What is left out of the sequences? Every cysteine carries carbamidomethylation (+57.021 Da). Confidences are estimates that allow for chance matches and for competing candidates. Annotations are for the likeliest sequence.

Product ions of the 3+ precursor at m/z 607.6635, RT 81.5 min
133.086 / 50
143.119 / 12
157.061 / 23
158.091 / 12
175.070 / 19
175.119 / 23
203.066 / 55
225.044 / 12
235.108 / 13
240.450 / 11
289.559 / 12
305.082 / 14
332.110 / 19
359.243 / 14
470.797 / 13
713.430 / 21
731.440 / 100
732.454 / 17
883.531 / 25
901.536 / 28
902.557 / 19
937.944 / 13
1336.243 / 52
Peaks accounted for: y1 +R 175.12, y3 +LA 359.24, y7 731.44, b2 +SD 203.07, b3 +E 332.11, y1-NH3 158.09, y7-H2O 713.43, y9-H2O 883.53, a2 175.07, int. SF 235.11
Proposed sequence: SDEIQSFLGLGTTLLAR
Probability correct: 0.90
Mods: none | Chemical formula: C80H133N21O27 | Mass error: +0.4 ppm | Matched intensity: 52% | Backbone bonds with an ion: 5 of 16 | Protein's organism: Sordaria macrospora | Measured neutral mass: 1819.969 Da

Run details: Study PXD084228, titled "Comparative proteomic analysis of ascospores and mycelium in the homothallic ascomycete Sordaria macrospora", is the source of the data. Derived from Sordaria macrospora. Sample details: genotype: wild type; medium: SWG medium. The sample was digested using trypsin. Fragmentation by HCD; spectra measured on Q Exactive HF.